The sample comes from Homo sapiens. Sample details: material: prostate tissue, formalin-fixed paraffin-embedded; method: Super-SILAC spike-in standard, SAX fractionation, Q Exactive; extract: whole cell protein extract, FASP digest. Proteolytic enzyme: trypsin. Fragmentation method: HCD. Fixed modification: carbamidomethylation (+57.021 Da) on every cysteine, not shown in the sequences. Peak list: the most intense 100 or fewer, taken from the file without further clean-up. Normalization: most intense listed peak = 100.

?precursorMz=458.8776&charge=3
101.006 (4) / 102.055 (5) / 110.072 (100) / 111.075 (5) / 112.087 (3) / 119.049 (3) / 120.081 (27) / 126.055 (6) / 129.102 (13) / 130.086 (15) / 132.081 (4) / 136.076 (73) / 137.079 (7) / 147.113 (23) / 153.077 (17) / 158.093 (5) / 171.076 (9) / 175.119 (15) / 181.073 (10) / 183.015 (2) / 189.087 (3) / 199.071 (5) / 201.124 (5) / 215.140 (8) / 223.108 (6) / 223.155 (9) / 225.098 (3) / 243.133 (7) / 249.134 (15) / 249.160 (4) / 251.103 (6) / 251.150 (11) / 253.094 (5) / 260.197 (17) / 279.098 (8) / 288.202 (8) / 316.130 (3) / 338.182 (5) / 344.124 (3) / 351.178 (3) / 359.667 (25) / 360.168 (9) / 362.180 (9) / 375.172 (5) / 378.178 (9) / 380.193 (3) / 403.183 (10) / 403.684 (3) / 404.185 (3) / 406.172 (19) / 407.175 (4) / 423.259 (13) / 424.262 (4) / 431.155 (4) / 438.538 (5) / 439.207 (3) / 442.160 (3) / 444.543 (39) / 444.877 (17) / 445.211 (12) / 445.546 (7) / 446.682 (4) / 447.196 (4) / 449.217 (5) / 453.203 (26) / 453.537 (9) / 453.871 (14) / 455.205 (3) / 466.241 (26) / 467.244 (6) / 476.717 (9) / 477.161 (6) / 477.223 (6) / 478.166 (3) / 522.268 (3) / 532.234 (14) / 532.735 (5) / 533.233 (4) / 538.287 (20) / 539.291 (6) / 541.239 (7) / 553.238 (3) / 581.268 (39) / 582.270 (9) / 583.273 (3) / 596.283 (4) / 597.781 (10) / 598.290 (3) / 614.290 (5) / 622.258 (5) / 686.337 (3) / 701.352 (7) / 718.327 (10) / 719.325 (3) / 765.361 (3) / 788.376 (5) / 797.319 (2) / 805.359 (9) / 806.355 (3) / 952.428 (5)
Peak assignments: 102.055: imm E; 110.072: imm H; 111.075: imm H isotope; 112.087: imm R-NH3; 120.081: imm F; 136.076: imm Y; 137.079: imm Y isotope; 153.077: a1; 158.093: y1-NH3; 175.119: y1; 181.073: b1; 215.140: int. LE-CO; 225.098: int. SH; 243.133: int. LE; 253.094: int. HD; 338.182: y2; 359.667: y5 2+; 360.168: y5 2+ isotope; 403.183: y6 2+; 403.684: y6 2+ isotope; 404.185: y6 2+ 2nd isotope; 449.217: y3-NH3; 453.203: precursor-NH3 3+; 453.537: precursor-NH3 3+ isotope; 453.871: precursor-NH3 3+ 2nd isotope; 466.241: y3; 467.244: y3 isotope; 476.717: y7 2+; 477.223: y7 2+ isotope; 532.234: y8-H2O 2+; 532.735: y8-H2O 2+ isotope; 533.233: y8-H2O 2+ 2nd isotope; 541.239: y8 2+; 581.268: y4; 582.270: y4 isotope; 583.273: y4 2nd isotope; 597.781: y9 2+; 718.327: y5; 719.325: y5 isotope; 805.359: y6; 806.355: y6 isotope; 952.428: y7
Hits:
1) [+43.0058]-HLEFSHDQYR 99%
Calculated mass: 1373.6113 Da; Precursor mass error: -0.2 ppm; Intensity explained: 57%; Bond coverage: 9 of 9; Source protein: N-acetylneuraminate-9-phosphate synthase (NANS, Q9NR45)